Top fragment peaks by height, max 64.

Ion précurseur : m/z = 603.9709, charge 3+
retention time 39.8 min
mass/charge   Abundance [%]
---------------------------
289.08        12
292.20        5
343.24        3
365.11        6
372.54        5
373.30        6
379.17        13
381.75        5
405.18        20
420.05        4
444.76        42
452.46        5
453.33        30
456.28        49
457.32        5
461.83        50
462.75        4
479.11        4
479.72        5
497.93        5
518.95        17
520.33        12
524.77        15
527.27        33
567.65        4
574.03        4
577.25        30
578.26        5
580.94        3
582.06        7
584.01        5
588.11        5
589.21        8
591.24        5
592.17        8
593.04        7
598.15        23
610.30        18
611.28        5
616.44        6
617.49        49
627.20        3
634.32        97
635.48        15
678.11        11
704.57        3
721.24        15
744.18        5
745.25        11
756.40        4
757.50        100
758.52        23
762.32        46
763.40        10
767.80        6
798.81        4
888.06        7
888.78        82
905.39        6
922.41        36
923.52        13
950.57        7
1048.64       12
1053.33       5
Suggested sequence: (+229.16)-IIPGFMC(+57.02)QGGDFT(-18.01)R (confidence 65%) or (+229.16)-IIPGFMC(+57.02)QGGD(-18.01)FTR (confidence 20%)
Precursor neutral mass: 1808.891 Da
Assignments for the first candidate: [(757.50, "b5"), (634.32, "y6"), (888.78, "b6"), (461.83, "y8++"), (456.28, "b2"), (617.49, "b9++"), (762.32, "y7"), (444.76, "b6++"), (922.41, "y8"), (527.27, "y9++"), (577.25, "y5"), (758.52, "b5 isotope"), (598.15, "precursor-H2O+++"), (405.18, "y3"), (610.30, "b4"), (635.48, "y6 isotope"), (524.77, "b7++"), (923.52, "y8 isotope"), (520.33, "y4"), (289.08, "y5++"), (1048.64, "b7"), (678.11, "y12++"), (745.25, "y7-NH3"), (763.40, "y7 isotope"), (1053.33, "y9"), (611.28, "b4 isotope"), (457.32, "b2 isotope"), (381.75, "y7++"), (578.26, "y5 isotope"), (343.24, "b1")]

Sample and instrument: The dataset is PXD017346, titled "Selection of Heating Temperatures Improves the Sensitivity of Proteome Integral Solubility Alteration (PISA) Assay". Species: Homo sapiens. Recorded for this sample: material: cell line lysate. Proteolytic enzyme: trypsin. The fragmentation method was CID, and the measurements were made on Orbitrap Fusion. Expect fragment mass errors of up to 0.5 m/z.